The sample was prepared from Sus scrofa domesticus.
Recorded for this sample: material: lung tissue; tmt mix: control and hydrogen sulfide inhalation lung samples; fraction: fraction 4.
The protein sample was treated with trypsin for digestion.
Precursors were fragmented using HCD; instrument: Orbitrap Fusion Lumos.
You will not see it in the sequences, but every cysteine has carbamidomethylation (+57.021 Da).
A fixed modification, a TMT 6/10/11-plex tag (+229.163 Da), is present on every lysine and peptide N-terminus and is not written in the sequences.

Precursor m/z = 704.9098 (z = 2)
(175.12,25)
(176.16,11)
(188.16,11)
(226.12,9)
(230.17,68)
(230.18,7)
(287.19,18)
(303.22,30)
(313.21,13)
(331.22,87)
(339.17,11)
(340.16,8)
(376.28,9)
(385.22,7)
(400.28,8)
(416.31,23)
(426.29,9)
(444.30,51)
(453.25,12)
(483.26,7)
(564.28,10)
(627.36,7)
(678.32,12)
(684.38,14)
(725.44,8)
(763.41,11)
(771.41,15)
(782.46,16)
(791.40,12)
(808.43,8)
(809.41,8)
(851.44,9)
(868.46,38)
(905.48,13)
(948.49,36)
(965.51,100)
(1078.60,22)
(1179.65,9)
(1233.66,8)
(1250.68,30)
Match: TLPPSGPQNLR (99%)
Mods: only the fixed ones | Chemical formula: C59[13C]4H106N17[15N]O18 | Calculated mass: 1407.8037 Da | Mass error: +1.0 ppm | Intensity explained: 77% | Backbone bonds with an ion: 7 of 10 | Measured neutral mass: 1407.805 Da
Matched peaks:
175.12 → y1
226.12 → internal PQ
230.17 → cleaved tag
303.22 → a1
331.22 → b1
339.17 → internal PPSG
340.16 → internal PQN
385.22 → y3-NH3
416.31 → a2
426.29 → b2-H2O
444.30 → b2
453.25 → internal PQNL
483.26 → y9++
564.28 → internal PPSGPQ
627.36 → y5
684.38 → y6
725.44 → b5
771.41 → y7
782.46 → b6
851.44 → y8-NH3
868.46 → y8
948.49 → y9-NH3
965.51 → y9
1078.60 → y10